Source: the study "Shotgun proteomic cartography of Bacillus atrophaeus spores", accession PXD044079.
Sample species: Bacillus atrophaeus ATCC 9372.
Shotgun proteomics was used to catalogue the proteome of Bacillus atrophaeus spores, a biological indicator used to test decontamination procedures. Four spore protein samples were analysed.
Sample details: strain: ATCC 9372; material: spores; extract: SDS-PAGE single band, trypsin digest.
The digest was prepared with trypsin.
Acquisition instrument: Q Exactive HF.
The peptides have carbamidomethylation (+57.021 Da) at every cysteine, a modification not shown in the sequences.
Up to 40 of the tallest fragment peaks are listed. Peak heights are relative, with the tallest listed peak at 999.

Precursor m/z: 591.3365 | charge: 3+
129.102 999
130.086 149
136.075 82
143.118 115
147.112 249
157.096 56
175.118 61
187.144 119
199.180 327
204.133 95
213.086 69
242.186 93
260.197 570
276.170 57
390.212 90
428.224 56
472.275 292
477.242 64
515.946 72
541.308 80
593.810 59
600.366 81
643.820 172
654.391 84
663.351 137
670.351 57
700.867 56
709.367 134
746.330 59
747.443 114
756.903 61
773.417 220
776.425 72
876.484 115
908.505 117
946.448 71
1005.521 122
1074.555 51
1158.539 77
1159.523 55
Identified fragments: y1+ (147.112), y2+ (260.197), y4+ (472.275), y5+ (600.366), y6+ (747.443), y7+ (876.484), y8+ (1005.521), y13++ (709.367), y14++ (773.417), y14+++ (515.946), b7+ (654.391), b14++ (756.903), y1-H2O+ (129.102), y1-NH3+ (130.086), y2-H2O+ (242.186), a2+ (199.180), internal-PD (213.086), internal-FK (276.170)
Leading candidate: LIKGGGQLEEFKPDIK
Probability correct: 0.99
Error: -0.2 ppm; Species: Bacillus atrophaeus; Order not fixed by the main ion series: G4-Q7, P13-D14